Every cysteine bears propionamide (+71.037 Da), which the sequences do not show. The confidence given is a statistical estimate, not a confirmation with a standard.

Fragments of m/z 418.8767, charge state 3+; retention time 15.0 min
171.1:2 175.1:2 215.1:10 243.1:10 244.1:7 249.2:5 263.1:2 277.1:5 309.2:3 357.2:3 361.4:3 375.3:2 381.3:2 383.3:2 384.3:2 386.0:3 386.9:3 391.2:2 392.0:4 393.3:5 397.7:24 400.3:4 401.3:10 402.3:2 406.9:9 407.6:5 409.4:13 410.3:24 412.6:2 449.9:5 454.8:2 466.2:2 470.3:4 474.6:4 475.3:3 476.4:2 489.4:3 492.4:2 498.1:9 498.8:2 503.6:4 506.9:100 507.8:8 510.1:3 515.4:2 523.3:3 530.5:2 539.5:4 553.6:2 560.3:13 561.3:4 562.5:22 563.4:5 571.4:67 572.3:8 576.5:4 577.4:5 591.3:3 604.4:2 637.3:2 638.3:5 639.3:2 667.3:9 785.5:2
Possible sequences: {"IENLM[Oxidation]QEHPK": "firm, 99%"}
Elemental formula: C53H87N15O18S | Calculated mass: 1253.6074 Da | Precursor mass error: +0.7 ppm | Backbone bonds with an ion: 6 of 9 | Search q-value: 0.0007 | Observed mass: 1253.608 Da | Stretches of unproven order: E7-K10
Assigned peaks: y4 = 510.1 | y5 +Q = 638.3 | y6^2+ +M[Oxidation] = 393.3 | y7^2+ +L = 449.9 | y8^2+ +N = 506.9 | y9^2+ +E = 571.4 | b2 +IE = 243.1 | b3 +N = 357.2 | b4 +L = 470.3 | y9-H2O^2+ = 562.5 | a2 = 215.1 | y5 isotope = 639.3

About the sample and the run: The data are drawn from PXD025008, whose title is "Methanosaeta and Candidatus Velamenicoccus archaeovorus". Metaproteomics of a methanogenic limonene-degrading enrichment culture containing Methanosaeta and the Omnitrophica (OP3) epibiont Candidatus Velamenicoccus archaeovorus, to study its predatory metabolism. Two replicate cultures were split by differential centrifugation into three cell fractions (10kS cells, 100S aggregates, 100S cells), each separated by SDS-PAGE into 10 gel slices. Sample conditions: run type: fraction series; organism: Methanosaeta and Candidatus Velamenicoccus archaeovorus (enrichment culture); material: cells; medium: methanogenic medium with limonene as carbon source; fraction: gel slice 10. Proteolytic enzyme: trypsin. Fragmentation was carried out by CID, with LTQ Orbitrap Velos as the instrument. Fragment m/z values are accurate only to about 0.5.